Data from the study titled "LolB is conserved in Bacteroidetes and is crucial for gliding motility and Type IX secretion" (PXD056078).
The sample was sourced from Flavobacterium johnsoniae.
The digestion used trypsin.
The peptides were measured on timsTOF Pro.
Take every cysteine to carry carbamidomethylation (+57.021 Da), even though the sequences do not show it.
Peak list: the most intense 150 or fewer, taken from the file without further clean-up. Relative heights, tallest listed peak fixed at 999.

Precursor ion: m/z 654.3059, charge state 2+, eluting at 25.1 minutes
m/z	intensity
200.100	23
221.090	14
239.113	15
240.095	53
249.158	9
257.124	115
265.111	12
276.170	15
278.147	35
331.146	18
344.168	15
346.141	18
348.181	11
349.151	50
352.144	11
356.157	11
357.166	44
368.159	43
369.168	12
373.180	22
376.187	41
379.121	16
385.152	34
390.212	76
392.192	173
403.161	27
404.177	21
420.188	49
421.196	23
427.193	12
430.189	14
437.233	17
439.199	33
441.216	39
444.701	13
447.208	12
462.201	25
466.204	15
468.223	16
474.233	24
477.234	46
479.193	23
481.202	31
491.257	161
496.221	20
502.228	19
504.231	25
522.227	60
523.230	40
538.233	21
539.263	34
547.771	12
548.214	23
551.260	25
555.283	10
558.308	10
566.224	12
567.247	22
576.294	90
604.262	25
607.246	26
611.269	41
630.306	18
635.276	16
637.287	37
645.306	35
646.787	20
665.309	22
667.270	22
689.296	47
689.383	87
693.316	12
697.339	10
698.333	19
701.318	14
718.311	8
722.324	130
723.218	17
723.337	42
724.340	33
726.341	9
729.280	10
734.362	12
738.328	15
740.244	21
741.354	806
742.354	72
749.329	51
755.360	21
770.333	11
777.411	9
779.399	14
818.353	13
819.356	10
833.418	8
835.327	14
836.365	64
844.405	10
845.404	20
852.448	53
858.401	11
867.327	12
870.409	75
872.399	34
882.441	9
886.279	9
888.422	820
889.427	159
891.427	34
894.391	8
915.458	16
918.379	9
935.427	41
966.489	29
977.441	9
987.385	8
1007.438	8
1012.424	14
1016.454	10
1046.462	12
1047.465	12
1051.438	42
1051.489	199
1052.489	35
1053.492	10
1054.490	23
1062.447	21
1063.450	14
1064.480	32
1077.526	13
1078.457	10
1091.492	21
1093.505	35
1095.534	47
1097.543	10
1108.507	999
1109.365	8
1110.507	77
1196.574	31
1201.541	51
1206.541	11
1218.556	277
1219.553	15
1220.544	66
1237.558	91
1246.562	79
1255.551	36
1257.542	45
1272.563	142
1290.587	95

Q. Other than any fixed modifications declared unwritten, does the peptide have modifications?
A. Nope.

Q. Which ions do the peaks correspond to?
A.
- 276.170: y2
- 390.212: y3
- 491.257: y4
- 741.354: y6
- 888.422: y7
- 1051.489: y8
- 1108.507: y9
- 200.100: b2
- 257.124: b3
- 420.188: b4
- 567.247: b5
- 373.180: y3-17
- 474.233: y4-17
- 637.287: y5-17
- 723.337: y6-18
- 870.409: y7-18
- 1091.492: y9-17
- 1218.556: y10-18
- 239.113: b3-18
- 240.095: b3-17
- 403.161: b4-17
- 392.192: a4
- 539.263: a5
- 645.306: precursor-18(2+)
- 221.090: int. GY
- 349.151: int. QGY
- 368.159: int. GYF
- 496.221: int. QGYF
- 724.340: y6-18+i
- 742.354: y6+i
- 889.427: y7+i
- 1052.489: y8+i
- 1053.492: y8+2i
- 1219.553: y10-18+i

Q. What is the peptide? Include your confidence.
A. AQGYFSYTNTR [0.99]

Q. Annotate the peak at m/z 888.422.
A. m/z 888.422 is y7: the last 7 residues (FSYTNTR), charge 1+.

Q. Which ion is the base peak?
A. mz=1108.507; ion=y9; description=the last 9 residues (GYFSYTNTR), charge 1+

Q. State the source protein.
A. SusC/RagA family TonB-linked outer membrane protein (BKM63_11320, A0A1J7CKU4), residues 352 to 362.